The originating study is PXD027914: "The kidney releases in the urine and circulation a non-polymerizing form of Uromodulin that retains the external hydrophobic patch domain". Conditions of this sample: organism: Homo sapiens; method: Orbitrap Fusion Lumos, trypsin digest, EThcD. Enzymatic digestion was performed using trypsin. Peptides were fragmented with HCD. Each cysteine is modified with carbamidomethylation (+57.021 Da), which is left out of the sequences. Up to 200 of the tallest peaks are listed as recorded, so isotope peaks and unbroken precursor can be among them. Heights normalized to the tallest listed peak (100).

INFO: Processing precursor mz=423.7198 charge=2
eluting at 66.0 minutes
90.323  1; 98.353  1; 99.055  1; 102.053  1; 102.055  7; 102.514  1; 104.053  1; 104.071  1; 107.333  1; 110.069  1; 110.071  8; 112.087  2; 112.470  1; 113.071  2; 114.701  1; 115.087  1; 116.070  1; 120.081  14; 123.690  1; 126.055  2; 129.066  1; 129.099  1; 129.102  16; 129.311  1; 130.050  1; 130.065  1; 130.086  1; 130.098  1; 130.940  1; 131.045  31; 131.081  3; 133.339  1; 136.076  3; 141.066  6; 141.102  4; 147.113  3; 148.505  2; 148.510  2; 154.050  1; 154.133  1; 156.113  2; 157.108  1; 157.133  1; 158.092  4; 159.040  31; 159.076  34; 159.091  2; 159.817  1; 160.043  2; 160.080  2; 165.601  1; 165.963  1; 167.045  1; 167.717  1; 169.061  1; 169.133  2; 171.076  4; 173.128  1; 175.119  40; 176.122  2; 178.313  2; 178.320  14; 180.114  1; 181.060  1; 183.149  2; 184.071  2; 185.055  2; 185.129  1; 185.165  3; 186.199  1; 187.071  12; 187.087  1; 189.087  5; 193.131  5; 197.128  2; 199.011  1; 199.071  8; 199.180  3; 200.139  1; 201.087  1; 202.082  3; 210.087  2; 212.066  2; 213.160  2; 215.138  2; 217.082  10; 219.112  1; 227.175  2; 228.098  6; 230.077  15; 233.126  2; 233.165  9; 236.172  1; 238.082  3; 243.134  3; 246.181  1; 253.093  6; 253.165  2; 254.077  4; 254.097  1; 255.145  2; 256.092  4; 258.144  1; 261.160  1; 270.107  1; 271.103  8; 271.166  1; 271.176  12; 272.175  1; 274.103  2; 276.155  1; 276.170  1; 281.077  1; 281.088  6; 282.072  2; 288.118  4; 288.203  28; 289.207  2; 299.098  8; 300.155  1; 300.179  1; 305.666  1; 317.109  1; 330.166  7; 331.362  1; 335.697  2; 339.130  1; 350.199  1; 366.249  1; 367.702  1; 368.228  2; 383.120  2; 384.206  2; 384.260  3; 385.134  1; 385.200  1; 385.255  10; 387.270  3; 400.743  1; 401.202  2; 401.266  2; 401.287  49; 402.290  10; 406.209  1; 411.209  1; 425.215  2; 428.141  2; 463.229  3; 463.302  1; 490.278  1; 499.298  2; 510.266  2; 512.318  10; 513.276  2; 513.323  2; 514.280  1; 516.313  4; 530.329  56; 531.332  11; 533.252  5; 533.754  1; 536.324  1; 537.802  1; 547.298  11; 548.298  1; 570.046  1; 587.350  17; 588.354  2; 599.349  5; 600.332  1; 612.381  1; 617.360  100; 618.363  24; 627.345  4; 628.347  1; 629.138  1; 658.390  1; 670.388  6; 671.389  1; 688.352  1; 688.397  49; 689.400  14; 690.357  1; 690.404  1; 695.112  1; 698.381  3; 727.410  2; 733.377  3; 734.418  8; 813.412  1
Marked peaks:
y1 +R 175.12
y2 +L 288.20
y3 +L 401.29
y4 +E 530.33
y5 +S 617.36
y6 +A 688.40
b1 +(+43.01)-D 159.04
b2 +A 230.08
b3 +S 317.11
y1-H2O 157.11
y1-NH3 158.09
y2-NH3 271.18
y3-NH3 384.26
y4-H2O 512.32
y5-H2O 599.35
y5-NH3 600.33
y5-H2O 2+ 300.18
y6-H2O 670.39
y6-H2O 2+ 335.70
b2-H2O 212.07
b3-H2O 299.10
b4-H2O 428.14
a1 131.05
a2 202.08
AS-CO internal 131.08
AS-H2O internal 141.07
AS internal 159.08
SE-CO internal 189.09
SE-H2O internal 199.07
LL-CO internal 199.18
EL-CO internal 215.14
SE internal 217.08
LL internal 227.18
EL internal 243.13
ASE-H2O internal 270.11
ASE internal 288.12
SEL internal 330.17
ASEL internal 401.20
E immonium 102.06
R-NH3 immonium 112.09
y1 M+1 176.12
y2 M+1 289.21
y3 M+1 402.29
y4-H2O M+1 513.32
y4 M+1 531.33
y5 M+1 618.36
y6-H2O M+1 671.39
y6 M+1 689.40
y6 M+2 690.40
Shortlist:
#1 (+43.01)-DASELLR (confidence 75%)
#2 (+43.01)-DASELIR (confidence 10%)
These differ only by I and L, which have the same mass.
Neutral mass: 845.425 Da